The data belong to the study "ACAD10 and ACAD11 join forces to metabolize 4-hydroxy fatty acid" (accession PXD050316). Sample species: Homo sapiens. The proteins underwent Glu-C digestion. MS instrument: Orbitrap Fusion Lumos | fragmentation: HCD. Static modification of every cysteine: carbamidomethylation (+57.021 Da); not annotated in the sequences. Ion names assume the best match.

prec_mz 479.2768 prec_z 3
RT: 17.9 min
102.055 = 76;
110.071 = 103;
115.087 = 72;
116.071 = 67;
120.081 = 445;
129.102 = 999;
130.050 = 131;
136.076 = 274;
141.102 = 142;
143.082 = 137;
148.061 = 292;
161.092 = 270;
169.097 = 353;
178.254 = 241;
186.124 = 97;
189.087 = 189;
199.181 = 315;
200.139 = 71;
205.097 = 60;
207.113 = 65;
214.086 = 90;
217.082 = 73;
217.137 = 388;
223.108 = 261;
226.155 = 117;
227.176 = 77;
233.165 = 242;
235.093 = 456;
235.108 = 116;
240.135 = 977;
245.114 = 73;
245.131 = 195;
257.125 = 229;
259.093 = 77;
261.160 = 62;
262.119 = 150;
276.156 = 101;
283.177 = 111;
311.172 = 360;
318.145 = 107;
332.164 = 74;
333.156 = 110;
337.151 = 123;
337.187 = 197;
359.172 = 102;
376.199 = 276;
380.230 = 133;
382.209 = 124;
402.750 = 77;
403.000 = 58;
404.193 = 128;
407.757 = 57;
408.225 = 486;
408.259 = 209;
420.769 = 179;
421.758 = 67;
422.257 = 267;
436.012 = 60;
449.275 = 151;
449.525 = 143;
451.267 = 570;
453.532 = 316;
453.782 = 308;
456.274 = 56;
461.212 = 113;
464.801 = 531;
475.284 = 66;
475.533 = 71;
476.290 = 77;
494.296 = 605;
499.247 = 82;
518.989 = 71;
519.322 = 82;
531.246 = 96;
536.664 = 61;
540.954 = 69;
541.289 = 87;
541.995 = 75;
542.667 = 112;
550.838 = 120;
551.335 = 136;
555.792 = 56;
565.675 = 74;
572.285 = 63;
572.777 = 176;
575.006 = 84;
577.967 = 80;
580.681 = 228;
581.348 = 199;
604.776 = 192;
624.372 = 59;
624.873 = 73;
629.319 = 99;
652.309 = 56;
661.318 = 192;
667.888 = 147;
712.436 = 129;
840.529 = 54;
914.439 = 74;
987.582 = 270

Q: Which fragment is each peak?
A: 102.06: Imm-E; 120.08: Imm-F; 130.05: y1-H2O; 148.06: y1; 161.09: a2; 189.09: b2; 276.16: y2; 318.15: b3-H2O; 494.30: y9 2+; 550.84: y10 2+; 551.34: y10 2+ 13C; 624.37: y11 2+; 624.87: y11 2+ 13C; 667.89: y12 2+; 987.58: y9

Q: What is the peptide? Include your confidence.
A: TSFLPAKKTSVKE
Est. probability: 99%
Next best: -